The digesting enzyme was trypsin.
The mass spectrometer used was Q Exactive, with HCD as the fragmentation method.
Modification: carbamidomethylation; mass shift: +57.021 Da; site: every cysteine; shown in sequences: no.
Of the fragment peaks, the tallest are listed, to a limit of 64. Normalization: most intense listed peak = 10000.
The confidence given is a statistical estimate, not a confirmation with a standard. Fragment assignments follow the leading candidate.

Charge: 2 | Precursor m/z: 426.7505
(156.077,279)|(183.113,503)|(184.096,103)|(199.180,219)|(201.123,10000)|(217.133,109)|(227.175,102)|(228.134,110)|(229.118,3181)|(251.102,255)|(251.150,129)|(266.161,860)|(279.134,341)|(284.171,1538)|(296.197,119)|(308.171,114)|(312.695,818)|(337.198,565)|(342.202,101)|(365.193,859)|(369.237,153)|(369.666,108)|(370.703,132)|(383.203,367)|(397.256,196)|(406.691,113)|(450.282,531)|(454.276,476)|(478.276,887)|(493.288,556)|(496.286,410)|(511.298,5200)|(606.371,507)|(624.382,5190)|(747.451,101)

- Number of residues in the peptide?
  Peptide length = 8 residues.

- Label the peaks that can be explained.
  - 284.171: y(2)+
- 397.256: y(3)+
- 454.276: y(4)+
- 511.298: y(5)+
- 624.382: y(6)+
- 312.695: y(6)++
- 369.237: y(7)++
- 229.118: b(2)+
- 342.202: b(3)+
- 266.161: y(2)-H2O+
- 201.123: a(2)+
- 199.180: internal-LL-CO
- 227.175: internal-LL
- 228.134: internal-LGG
- 251.150: internal-LH
- 308.171: internal-GLH
- 365.193: internal-GGLH

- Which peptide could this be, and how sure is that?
  DLLGGLHK [confident]

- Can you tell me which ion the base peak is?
  The ion at m/z 201.123 is a(2)+, corresponding to the first 2 residues (DL), charge 1+, minus CO.

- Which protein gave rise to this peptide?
  Bacterio-opsin activator (aq_2056, O67839), residues 25 to 32.

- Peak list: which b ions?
  b2 and b3.

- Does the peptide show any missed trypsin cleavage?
  No.